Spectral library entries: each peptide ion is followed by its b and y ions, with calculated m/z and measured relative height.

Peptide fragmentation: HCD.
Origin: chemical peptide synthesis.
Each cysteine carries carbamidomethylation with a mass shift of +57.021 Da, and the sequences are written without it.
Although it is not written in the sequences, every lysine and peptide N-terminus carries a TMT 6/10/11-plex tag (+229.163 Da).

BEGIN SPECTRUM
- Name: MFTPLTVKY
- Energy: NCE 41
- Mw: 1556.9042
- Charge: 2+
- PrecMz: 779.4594
361.211	1.00 (b1)
508.279	0.80 (b2)
539.339	0.54 (y2)
609.327	0.71 (b3)
638.407	0.23 (y3)
688.922	0.04 (b8^2)
706.380	0.01 (b4)
739.455	0.28 (y4)
819.464	0.17 (b5)
852.539	0.06 (y5)
920.511	0.16 (b6)
949.592	0.34 (y6)
1019.580	0.04 (b7)
1050.640	0.06 (y7)
1197.708	0.05 (y8)
END SPECTRUM

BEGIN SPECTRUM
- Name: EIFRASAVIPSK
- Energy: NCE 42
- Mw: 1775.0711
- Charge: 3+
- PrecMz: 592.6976
280.684	0.16 (y3^2)
359.213	0.15 (b1)
376.276	0.32 (y1)
388.237	0.12 (b4^2)
423.755	0.01 (b5^2)
463.308	0.31 (y2)
467.271	0.07 (b6^2)
472.297	0.16 (b2)
502.790	0.24 (b7^2)
552.324	0.28 (b8^2)
560.361	1.00 (y3)
579.364	0.01 (y9^2)
608.866	0.10 (b9^2)
619.365	0.07 (b3)
652.898	0.01 (y10^2)
657.393	0.01 (b10^2)
673.445	0.10 (y4)
700.909	0.01 (b11^2)
709.440	0.04 (y11^2)
772.513	0.02 (y5)
775.466	0.01 (b4)
843.550	0.01 (y6)
930.582	0.01 (y7)
933.536	0.01 (b6)
1001.619	0.01 (y8)
1004.573	0.05 (b7)
1103.641	0.09 (b8)
1216.725	0.05 (b9)
END SPECTRUM

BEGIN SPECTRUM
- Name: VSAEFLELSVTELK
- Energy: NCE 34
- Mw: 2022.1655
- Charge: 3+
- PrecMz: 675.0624
329.239	0.03 (b1)
360.229	0.03 (y4^2)
376.276	0.66 (y1)
489.360	0.75 (y2)
616.350	0.28 (b4)
618.402	0.34 (y3)
719.450	1.00 (y4)
763.419	0.84 (b5)
818.518	0.19 (y5)
876.503	0.43 (b6)
905.551	0.20 (y6)
1005.545	0.61 (b7)
1018.635	0.04 (y7)
1118.630	0.15 (b8)
1205.661	0.06 (b9)
END SPECTRUM

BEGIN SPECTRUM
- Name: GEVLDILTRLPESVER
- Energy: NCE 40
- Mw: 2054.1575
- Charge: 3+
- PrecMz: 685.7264
175.119	0.99 (y1)
287.192	0.08 (b1)
304.162	0.06 (y2)
358.682	0.06 (y6^2)
403.230	0.04 (y3)
415.224	0.02 (y7^2)
416.234	0.34 (b2)
490.262	0.29 (y4)
493.275	0.04 (y8^2)
515.303	0.36 (b3)
543.799	0.03 (y9^2)
613.869	0.14 (b9^2)
619.305	0.04 (y5)
628.387	0.16 (b4)
656.883	0.75 (y11^2)
670.411	0.04 (b10^2)
714.396	0.03 (y12^2)
716.357	0.45 (y6)
718.937	0.01 (b11^2)
743.414	1.00 (b5)
770.938	0.03 (y13^2)
783.459	0.11 (b12^2)
820.473	0.04 (y14^2)
826.975	0.11 (b13^2)
829.441	0.16 (y7)
856.498	0.18 (b6)
876.509	0.02 (b14^2)
884.994	0.01 (y15^2)
941.030	0.07 (b15^2)
969.582	0.06 (b7)
END SPECTRUM

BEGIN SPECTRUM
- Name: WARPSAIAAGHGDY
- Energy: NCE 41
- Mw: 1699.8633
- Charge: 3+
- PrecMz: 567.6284
182.081	0.28 (y1)
297.108	0.04 (y2)
322.198	0.07 (b3^2)
414.240	0.02 (b5^2)
416.250	0.06 (b1)
449.758	0.09 (b6^2)
487.287	0.05 (b2)
491.188	0.05 (y4)
506.301	0.22 (b7^2)
541.819	0.46 (b8^2)
548.210	0.01 (y5)
577.338	0.41 (b9^2)
605.848	1.00 (b10^2)
643.388	0.02 (b3)
674.378	0.01 (b11^2)
690.284	0.01 (y7)
898.510	0.02 (b6)
1011.594	0.01 (b7)
1082.631	0.02 (b8)
1210.689	0.02 (b10)
END SPECTRUM

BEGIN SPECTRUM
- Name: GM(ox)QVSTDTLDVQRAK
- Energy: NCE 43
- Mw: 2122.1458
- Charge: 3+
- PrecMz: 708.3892
287.192	0.15 (b1)
302.211	0.04 (y3^2)
366.240	0.03 (y4^2)
376.276	0.27 (y1)
415.774	1.00 (y5^2)
434.227	0.03 (b2)
447.313	0.36 (y2)
473.288	0.07 (y6^2)
529.830	0.06 (y7^2)
562.286	0.07 (b3)
580.353	0.50 (y8^2)
603.414	0.03 (y3)
637.867	0.13 (y9^2)
661.354	0.08 (b4)
688.391	0.06 (y10^2)
731.907	0.11 (y11^2)
748.386	0.03 (b5)
781.441	0.07 (y12^2)
830.541	0.11 (y5)
845.470	0.07 (y13^2)
945.568	0.05 (y6)
964.461	0.03 (b7)
1058.652	0.03 (y7)
1159.700	0.04 (y8)
1375.774	0.03 (y10)
1462.806	0.04 (y11)
END SPECTRUM

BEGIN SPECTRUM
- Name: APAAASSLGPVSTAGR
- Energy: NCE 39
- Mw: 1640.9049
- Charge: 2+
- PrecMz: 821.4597
175.119	0.17 (y1)
232.140	0.03 (y2)
301.207	1.00 (b1)
303.178	0.06 (y3)
398.260	0.03 (b2)
404.225	0.07 (y4)
469.297	0.13 (b3)
491.257	0.07 (y5)
540.334	0.14 (b4)
611.371	0.09 (b5)
671.360	0.06 (y15^2)
687.378	0.11 (y7)
698.403	0.10 (b6)
744.400	0.23 (y8)
785.435	0.11 (b7)
857.484	0.09 (y9)
898.520	0.08 (b8)
944.516	0.08 (y10)
955.541	0.14 (b9)
1031.548	0.11 (y11)
1102.585	0.11 (y12)
1151.662	0.04 (b11)
1173.622	0.08 (y13)
1238.694	0.02 (b12)
1244.659	0.06 (y14)
1341.712	0.56 (y15)
END SPECTRUM

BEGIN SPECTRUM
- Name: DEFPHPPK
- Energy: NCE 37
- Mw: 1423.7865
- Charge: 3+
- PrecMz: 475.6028
237.168	0.17 (y2^2)
285.694	0.29 (y3^2)
345.197	0.13 (b1)
376.276	0.49 (y1)
428.214	0.03 (b5^2)
473.328	1.00 (y2)
474.240	0.55 (b2)
570.381	0.34 (y3)
621.308	0.88 (b3)
718.361	0.09 (b4)
855.420	0.07 (b5)
END SPECTRUM

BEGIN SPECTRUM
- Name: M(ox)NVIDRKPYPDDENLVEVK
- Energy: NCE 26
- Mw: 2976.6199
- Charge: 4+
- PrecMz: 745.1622
376.276	0.30 (y1)
475.344	0.40 (y2)
601.999	0.20 (b11^3)
604.387	0.90 (y3)
640.341	0.30 (b12^3)
703.455	0.50 (y4)
720.740	0.10 (y14^3)
721.370	0.40 (b14^3)
759.065	1.00 (b15^3)
792.087	1.00 (b16^3)
835.102	0.50 (b17^3)
868.124	0.10 (b18^3)
1081.551	0.10 (b14^2)
1138.120	0.10 (y15^2)
END SPECTRUM

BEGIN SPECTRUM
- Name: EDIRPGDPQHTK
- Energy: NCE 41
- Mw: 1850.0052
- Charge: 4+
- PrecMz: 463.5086
307.695	0.09 (y3^2)
359.213	0.15 (b1)
372.216	0.10 (b4^2)
376.276	0.36 (y1)
420.250	0.05 (y5^2)
420.742	0.02 (b5^2)
449.253	0.04 (b6^2)
474.240	1.00 (b2)
477.323	0.68 (y2)
506.767	0.80 (b7^2)
554.801	0.03 (y8^2)
555.293	0.06 (b8^2)
587.324	0.07 (b3)
614.382	0.19 (y3)
619.322	0.09 (b9^2)
743.425	0.01 (b4)
1012.526	0.02 (b7)
END SPECTRUM

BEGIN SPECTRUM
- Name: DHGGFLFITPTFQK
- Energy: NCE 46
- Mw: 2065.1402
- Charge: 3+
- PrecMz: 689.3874
241.632	0.20 (b2^2)
270.142	0.38 (b3^2)
298.653	1.00 (b4^2)
326.205	0.01 (y3^2)
345.197	0.35 (b1)
372.187	0.77 (b5^2)
376.276	0.60 (y1)
425.255	0.01 (y5^2)
428.729	0.11 (b6^2)
482.256	0.24 (b2)
504.334	0.38 (y2)
539.278	0.18 (b3)
596.299	0.79 (b4)
651.403	0.34 (y3)
743.367	0.91 (b5)
752.450	0.20 (y4)
849.503	0.27 (y5)
856.451	0.33 (b6)
950.551	0.04 (y6)
1003.520	0.09 (b7)
END SPECTRUM

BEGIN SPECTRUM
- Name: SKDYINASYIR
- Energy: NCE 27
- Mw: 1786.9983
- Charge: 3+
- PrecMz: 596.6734
175.119	0.24 (y1)
288.203	0.01 (y2)
337.734	0.04 (b2^2)
395.247	1.00 (b3^2)
476.779	0.13 (b4^2)
533.321	0.11 (b5^2)
538.298	0.03 (y4)
590.342	0.11 (b6^2)
609.336	0.04 (y5)
625.861	0.09 (b7^2)
669.377	0.19 (b8^2)
723.378	0.08 (y6)
750.909	0.14 (b9^2)
807.451	0.09 (b10^2)
836.462	0.03 (y7)
999.526	0.17 (y8)
END SPECTRUM

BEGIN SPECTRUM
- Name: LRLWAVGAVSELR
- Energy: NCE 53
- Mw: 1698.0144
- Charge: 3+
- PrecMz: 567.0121
175.119	1.00 (y1)
250.181	0.41 (b2^2)
288.203	0.79 (y2)
306.723	0.06 (b3^2)
343.254	0.37 (b1)
399.763	0.14 (b4^2)
417.246	0.05 (y3)
435.282	0.17 (b5^2)
484.816	0.09 (b6^2)
499.355	0.16 (b2)
504.278	0.13 (y4)
513.327	0.49 (b7^2)
548.845	0.19 (b8^2)
598.379	0.04 (b9^2)
603.346	0.05 (y5)
612.439	0.04 (b3)
674.383	0.03 (y6)
731.405	0.21 (y7)
798.519	0.06 (b4)
830.473	0.06 (y8)
869.556	0.08 (b5)
901.510	0.07 (y9)
1025.646	0.09 (b7)
1087.589	0.03 (y10)
1096.683	0.04 (b8)
END SPECTRUM